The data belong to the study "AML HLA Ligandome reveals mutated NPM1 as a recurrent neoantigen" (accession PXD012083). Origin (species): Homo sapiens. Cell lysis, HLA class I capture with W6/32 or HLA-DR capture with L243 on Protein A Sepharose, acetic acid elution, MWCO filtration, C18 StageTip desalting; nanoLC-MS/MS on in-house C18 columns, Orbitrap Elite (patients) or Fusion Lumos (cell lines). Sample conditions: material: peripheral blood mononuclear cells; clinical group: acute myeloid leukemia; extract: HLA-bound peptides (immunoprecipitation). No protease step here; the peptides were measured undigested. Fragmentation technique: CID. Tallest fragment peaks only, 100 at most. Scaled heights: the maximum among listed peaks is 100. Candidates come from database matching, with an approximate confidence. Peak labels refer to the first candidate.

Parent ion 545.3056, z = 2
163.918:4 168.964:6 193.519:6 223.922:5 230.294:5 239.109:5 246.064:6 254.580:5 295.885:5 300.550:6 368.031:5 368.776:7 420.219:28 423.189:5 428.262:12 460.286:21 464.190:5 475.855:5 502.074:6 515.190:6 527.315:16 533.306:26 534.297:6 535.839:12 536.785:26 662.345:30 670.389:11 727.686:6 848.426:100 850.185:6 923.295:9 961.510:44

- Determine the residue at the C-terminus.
  Arginine, i.e. R.

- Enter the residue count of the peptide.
  Residues: 9.

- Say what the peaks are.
  y4 at 420.22, y5 at 533.31, y6 at 662.35, y7 at 848.43, y8 at 961.51, b3 at 428.26, b5 at 670.39, prec-NH3^2 at 536.79

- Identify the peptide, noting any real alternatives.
  KLWEISTGR (confidence 0.99)

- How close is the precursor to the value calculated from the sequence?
  The calculated m/z is 545.3062, so the error is -1.1 ppm.

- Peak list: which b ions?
  b3 and b5.